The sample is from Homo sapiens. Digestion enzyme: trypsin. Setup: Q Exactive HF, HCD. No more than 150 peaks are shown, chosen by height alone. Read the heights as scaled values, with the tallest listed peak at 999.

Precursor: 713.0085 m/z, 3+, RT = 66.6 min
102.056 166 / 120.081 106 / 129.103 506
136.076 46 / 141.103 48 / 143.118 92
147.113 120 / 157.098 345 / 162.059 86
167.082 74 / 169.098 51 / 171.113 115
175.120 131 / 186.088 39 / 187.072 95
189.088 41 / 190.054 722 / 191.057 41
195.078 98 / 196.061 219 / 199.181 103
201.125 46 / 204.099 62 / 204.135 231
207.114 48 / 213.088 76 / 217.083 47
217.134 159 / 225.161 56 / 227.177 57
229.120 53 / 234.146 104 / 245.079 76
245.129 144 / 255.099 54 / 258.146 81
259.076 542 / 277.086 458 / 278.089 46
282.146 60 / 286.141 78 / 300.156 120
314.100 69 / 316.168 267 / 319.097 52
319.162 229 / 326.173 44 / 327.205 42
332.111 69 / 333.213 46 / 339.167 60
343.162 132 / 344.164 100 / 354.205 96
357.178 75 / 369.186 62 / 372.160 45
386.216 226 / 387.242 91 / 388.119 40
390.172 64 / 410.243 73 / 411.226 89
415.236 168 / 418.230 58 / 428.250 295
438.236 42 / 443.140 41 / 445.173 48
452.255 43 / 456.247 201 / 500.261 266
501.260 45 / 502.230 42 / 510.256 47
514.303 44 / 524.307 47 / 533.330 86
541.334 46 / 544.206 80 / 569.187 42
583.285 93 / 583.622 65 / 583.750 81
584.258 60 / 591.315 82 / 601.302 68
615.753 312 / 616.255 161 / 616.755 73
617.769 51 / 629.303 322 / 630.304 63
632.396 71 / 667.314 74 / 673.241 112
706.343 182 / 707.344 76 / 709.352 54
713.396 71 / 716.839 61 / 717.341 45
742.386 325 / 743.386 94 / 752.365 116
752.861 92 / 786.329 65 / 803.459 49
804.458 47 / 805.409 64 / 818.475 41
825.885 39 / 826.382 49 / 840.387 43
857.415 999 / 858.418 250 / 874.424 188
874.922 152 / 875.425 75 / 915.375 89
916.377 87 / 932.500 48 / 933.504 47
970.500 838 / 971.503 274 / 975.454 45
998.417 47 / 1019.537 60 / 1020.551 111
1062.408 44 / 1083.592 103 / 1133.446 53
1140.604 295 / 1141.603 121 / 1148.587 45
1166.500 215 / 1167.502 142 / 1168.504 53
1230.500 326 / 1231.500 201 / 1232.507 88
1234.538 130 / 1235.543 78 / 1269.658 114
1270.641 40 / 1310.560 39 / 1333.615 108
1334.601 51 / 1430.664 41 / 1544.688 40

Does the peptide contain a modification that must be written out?
Affirmative: oxidation on M2 and deamidation on N17.

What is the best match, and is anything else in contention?
EM[Oxidation]IPFAVVGSDHEYQVN[Deamidated]GK
Chance of being right: 0.99

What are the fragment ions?
- 259.08: b(2)-H2O
- 129.10: y(1)-H2O
- 277.09: b(2)
- 204.14: y(2)
- 319.16: y(3)
- 874.42: y(16)++
- 102.06: a(1)
- 874.92: y(16)++ iso1
- 1234.54: y(11)
- 147.11: y(1)
- 752.37: y(14)++
- 1333.62: y(12)
- 120.08: F immonium
- 583.29: y(16)+++
- 752.86: y(14)++ iso1
- 1235.54: y(11) iso1
- 213.09: b(2)-CH4SO
- 875.43: y(16)++ iso2
- 667.31: y(12)++
- 583.62: y(16)+++ iso1
- 390.17: b(3)
- 716.84: y(13)++
- 418.23: y(4)
- 709.35: y(6)
- 617.77: y(11)++
- 826.38: y(15)++ iso1
- 136.08: Y immonium
- 278.09: b(2) iso1
- 717.34: y(13)++ iso1
- 975.45: y(8)
- 372.16: b(3)-H2O
- 326.17: b(3)-CH4SO
- 825.89: y(15)++